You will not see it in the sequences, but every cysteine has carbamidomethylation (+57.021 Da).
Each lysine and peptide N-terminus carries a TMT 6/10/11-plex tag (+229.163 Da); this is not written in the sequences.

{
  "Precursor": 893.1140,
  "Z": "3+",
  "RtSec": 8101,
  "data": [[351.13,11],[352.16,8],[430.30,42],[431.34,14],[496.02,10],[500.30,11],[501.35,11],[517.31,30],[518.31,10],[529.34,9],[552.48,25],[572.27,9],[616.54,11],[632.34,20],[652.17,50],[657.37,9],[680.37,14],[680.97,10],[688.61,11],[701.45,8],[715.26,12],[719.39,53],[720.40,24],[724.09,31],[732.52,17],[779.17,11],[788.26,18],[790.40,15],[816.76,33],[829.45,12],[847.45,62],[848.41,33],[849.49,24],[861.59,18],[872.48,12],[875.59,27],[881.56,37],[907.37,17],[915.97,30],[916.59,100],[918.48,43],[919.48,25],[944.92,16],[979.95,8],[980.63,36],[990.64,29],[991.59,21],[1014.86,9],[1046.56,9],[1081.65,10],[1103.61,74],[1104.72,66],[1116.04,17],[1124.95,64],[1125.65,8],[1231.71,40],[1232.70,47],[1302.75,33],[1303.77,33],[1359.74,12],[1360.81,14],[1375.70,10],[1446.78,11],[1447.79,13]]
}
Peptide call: ELFIEEIQAGSQGQAGASDSPSAR
Match probability: 0.99
Mods: only the fixed ones | Calculated mass: 2676.3194 Da | Backbone bonds with an ion: 16 of 23 | Observed mass: 2676.320 Da
Ions assigned:
430.30 → y4
517.31 → y5
632.34 → y6
719.39 → y7
790.40 → y8
847.45 → y9
918.48 → y10
1046.56 → y11
552.48 → y12²⁺
616.54 → y13²⁺
1375.70 → y15
688.61 → y15²⁺
724.09 → y16²⁺
732.52 → b4
861.59 → b5
990.64 → b6
496.02 → b6²⁺
1302.75 → b9
1359.74 → b10
816.76 → b13²⁺
915.97 → b15²⁺
979.95 → b17²⁺
1124.95 → b20²⁺
500.30 → y5-NH3
701.45 → y7-H2O
829.45 → y9-H2O
779.17 → b12-H2O²⁺ or y17-H2O²⁺
788.26 → b12²⁺ or y17²⁺
1103.61 → y12 or y22²⁺
1231.71 → b8 or y13
1446.78 → b11 or y16
431.34 → y4 isotope
518.31 → y5 isotope
720.40 → y7 isotope
848.41 → y9 isotope
919.48 → y10 isotope
991.59 → b6 isotope
1303.77 → b9 isotope

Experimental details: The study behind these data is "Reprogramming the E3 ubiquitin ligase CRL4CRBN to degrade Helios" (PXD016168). organism=Homo sapiens. Recorded for this sample: run type: fraction series; strain: Jurkat; material: cells; health: T-cell acute lymphoblastic leukemia cell line; time: 4 hours; tmt channels: vehicle (DMSO) x3, ALV1 1 µM, ALV2 1 µM; fraction: 15. Digestion was done with trypsin. Mass spectrometer Orbitrap Fusion Lumos, fragmentation CID. Fragment masses are of low resolution, good to about 0.5 m/z.